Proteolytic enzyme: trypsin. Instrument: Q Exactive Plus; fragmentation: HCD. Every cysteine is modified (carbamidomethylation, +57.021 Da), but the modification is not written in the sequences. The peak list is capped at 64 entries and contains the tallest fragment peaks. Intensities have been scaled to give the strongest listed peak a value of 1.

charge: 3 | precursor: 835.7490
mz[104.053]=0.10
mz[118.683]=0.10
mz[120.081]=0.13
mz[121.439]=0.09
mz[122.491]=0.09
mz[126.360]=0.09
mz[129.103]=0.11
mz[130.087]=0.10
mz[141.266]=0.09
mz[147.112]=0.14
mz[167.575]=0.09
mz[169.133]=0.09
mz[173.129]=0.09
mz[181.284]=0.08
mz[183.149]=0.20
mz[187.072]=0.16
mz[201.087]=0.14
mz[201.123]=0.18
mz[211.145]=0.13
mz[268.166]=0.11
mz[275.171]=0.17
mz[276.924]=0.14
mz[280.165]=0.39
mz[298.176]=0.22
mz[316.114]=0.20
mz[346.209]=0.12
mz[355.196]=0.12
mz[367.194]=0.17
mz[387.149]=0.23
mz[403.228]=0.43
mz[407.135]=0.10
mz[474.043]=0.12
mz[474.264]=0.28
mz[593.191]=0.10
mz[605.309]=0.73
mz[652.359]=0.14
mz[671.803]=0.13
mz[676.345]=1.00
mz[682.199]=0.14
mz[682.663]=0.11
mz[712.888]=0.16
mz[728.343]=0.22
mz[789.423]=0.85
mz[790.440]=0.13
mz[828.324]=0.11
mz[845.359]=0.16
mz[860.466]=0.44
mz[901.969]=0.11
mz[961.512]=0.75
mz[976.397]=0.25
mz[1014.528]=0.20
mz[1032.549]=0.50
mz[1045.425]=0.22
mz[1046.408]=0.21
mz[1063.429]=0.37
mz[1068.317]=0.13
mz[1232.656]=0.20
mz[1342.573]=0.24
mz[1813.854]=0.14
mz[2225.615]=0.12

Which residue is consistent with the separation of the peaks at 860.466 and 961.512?
The gap comes to 101.046. The residue that fits is threonine (T), residue mass 101.048.

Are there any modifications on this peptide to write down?
Yes, it carries deamidation on N1.

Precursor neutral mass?
2504.225 Da [(m/z − 1.00728) × 3].

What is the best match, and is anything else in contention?
1. N(+0.98)AEASGNSLMSPISIATALAMAGAGAK (confident, 98%)

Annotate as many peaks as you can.
147.112 (y1) | 275.171 (y3) | 346.209 (y4) | 403.228 (y5) | 474.264 (y6) | 605.309 (y7) | 676.345 (y8) | 789.423 (y9) | 860.466 (y10) | 961.512 (y11) | 1032.549 (y12) | 1232.656 (y14) | 187.072 (b2) | 316.114 (b3) | 387.149 (b4) | 845.359 (b9) | 976.397 (b10) | 1063.429 (b11) | 129.103 (y1-H2O) | 130.087 (y1-NH3) | 201.123 (y2-NH3) | 1014.528 (y12-H2O) | 712.888 (y16-H2O 2+) | 828.324 (b9-NH3) | 1045.425 (b11-H2O) | 1046.408 (b11-NH3) | 1342.573 (b14-H2O) | 183.149 (internal PI-CO) | 201.087 (internal AE) | 211.145 (internal PI) | 280.165 (internal SPI-H2O) | 298.176 (internal SPI) | 104.053 (immonium M)

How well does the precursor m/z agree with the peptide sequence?
The mass error is 0.0 ppm, as the calculated m/z is 835.7490.